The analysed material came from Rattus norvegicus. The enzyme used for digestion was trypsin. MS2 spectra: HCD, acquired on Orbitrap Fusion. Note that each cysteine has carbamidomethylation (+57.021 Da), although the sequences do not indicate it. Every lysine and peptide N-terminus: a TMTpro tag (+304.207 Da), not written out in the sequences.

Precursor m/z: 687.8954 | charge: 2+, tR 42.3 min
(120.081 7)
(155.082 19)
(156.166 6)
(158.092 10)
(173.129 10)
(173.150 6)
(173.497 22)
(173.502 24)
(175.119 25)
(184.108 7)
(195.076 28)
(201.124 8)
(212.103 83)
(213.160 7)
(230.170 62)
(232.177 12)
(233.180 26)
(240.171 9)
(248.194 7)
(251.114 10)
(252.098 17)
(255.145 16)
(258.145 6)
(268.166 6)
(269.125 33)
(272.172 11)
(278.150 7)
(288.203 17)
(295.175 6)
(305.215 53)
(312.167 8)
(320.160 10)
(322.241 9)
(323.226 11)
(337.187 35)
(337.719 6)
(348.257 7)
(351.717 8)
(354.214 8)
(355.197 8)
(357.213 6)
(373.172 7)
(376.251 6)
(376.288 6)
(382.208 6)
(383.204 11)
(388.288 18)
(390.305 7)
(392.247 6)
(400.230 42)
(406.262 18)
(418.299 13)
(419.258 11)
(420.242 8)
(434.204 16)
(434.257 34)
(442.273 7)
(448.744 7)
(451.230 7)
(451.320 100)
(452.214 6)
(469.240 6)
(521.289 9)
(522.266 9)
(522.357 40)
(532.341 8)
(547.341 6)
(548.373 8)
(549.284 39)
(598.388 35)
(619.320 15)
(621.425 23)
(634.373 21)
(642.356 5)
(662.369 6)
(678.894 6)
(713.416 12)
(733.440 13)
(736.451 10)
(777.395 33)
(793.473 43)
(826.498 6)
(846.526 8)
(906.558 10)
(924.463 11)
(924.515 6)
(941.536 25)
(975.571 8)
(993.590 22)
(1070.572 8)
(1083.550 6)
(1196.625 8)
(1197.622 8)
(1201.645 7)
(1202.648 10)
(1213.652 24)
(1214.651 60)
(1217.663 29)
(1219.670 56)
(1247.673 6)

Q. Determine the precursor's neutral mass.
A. 1373.776 Da, i.e. (m/z − 1.00728) × 2.

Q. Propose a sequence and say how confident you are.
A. ESLVLEAGPR
Match confidence: highly likely, 90%

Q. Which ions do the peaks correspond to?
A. 158.092 = y1-17 | 175.119 = y1 | 255.145 = y2-17 | 272.172 = y2 | 305.215 = whole tag | 312.167 = y3-17 | 383.204 = y4-17 | 400.230 = y4 | 406.262 = a1 | 434.257 = b1 | 521.289 = b2 | 634.373 = b3 | 642.356 = y6 | 678.894 = prec-18^2+ | 733.440 = b4 | 846.526 = b5 | 924.515 = y9-17 | 941.536 = y9 | 975.571 = b6

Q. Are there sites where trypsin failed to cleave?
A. It has none.